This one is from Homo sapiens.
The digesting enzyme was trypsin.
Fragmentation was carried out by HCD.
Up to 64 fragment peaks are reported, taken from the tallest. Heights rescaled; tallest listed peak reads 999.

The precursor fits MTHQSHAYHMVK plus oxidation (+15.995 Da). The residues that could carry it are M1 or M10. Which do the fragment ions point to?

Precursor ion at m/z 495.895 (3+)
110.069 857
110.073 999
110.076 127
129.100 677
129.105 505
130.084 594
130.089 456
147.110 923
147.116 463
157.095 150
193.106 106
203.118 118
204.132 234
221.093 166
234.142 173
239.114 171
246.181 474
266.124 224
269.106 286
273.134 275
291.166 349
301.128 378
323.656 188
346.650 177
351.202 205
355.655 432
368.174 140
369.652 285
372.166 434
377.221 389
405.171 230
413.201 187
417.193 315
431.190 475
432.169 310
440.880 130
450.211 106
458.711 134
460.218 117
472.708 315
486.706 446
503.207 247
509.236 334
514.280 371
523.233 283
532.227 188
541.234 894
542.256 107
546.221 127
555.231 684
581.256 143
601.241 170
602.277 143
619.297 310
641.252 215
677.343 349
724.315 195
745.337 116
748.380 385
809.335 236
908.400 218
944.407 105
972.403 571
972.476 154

The evidence from b8++ at 486.706, b9++ at 555.231 and b8 at 972.403 fits M1 and not M10. The answer is M1, corresponding to M[+15.9949]THQSHAYHMVK.

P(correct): 0.99
Peak annotations:
imm H	110.073
y1	147.110
a2	221.093
internal TH	239.114
y2	246.181
internal HQ	266.124
internal HM	269.106
internal YH-CO	273.134
internal YH	301.128
internal HMV	368.174
b6++	369.652
internal HAY	372.166
y3	377.221
b7++	405.171
y10+++	413.201
internal YHM	432.169
b4-CH4SO	450.211
b8++	486.706
internal AYHM	503.207
y4	514.280
y9-NH3++	542.256
b9-H2O++	546.221
b9++	555.231
b5	601.241
y10++	619.297
y5	677.343
b7-CH4SO	745.337
y6	748.380
b7	809.335
b8-CH4SO	908.400
a8	944.407
b8	972.403
y8	972.476